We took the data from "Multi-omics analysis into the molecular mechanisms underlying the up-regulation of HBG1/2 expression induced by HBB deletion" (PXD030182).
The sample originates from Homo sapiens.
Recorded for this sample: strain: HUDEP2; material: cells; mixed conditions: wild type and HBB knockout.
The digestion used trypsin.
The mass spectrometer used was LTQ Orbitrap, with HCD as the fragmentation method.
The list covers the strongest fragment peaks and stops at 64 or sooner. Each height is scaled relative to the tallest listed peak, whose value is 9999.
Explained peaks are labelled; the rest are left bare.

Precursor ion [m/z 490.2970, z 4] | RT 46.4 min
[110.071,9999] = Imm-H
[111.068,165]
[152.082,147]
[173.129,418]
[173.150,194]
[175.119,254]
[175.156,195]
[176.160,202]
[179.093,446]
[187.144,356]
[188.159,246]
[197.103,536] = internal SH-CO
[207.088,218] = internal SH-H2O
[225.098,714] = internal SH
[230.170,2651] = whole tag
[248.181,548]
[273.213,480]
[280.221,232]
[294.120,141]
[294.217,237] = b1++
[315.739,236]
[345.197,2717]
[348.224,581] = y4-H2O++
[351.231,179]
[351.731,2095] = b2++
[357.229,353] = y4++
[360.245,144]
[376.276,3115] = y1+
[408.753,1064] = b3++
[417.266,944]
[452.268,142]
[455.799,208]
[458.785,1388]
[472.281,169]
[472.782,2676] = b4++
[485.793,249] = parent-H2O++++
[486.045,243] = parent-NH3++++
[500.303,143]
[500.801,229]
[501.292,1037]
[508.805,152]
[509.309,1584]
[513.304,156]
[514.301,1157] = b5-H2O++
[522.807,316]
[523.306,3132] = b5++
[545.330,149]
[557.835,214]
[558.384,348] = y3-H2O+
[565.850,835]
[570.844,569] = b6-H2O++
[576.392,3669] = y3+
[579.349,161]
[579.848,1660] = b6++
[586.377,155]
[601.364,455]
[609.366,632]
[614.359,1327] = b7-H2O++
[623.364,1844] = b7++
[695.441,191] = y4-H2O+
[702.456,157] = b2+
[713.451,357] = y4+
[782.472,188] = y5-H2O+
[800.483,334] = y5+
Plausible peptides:
1) [TMT6plex]-K[TMT6plex]DNQTLSHSLK[TMT6plex]: 99%
PTMs: a TMT 6/10/11-plex tag on the N-terminus, a TMT 6/10/11-plex tag on K1 and a TMT 6/10/11-plex tag on K11
Chemical formula: C77[13C]12H151N20[15N]3O25
Intensity explained: 71%
Bond coverage: 9 of 10
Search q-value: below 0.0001
Protein match: Vesicle transport protein USE1 (USE1, Q9NZ43)
Location: 196-206